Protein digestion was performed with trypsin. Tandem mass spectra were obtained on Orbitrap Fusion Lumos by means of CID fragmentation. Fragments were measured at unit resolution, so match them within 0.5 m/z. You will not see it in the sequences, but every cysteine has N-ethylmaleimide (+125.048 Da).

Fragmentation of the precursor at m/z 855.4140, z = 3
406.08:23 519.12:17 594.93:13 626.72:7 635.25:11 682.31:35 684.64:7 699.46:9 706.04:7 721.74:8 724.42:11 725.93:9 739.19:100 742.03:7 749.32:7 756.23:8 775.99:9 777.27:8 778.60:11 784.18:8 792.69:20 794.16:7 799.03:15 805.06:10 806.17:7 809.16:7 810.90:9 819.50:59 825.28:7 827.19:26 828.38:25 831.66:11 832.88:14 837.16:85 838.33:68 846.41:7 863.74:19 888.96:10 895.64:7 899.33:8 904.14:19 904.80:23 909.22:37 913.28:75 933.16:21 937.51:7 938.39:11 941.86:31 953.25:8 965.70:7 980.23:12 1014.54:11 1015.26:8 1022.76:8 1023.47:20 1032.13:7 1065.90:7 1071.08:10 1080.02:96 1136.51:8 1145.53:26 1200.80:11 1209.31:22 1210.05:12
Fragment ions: [(406.08, "y3 +MQK"), (519.12, "y4 +L"), (682.31, "y5 +Y"), (739.19, "y6 +G"), (838.33, "y7 +V"), (909.22, "y8 +A"), (721.74, "y13++"), (794.16, "b7"), (635.25, "b11++"), (684.64, "b12++ +V"), (792.69, "b14++ +DT"), (863.74, "b16++ +AA"), (913.28, "b17++ +V"), (941.86, "b18++ +G"), (1023.47, "b19++ +Y"), (1080.02, "b20++ +L"), (1145.53, "b21++ +M"), (1209.31, "b22++ +Q"), (819.50, "b15-H2O++"), (1014.54, "b19-H2O++"), (1071.08, "b20-H2O++"), (1136.51, "b21-H2O++")]
Sequence: AHCSNVGVTQFVDTAAVGYLMQK [very high, 99%]
Elemental formula: C112H174N30O35S2; Share of listed intensity explained: 57%; Backbone bonds with an ion: 13 of 22; Neutral mass: 2563.220 Da; Order not fixed by the main ion series: A1-G7, V8-Q10, D13-T14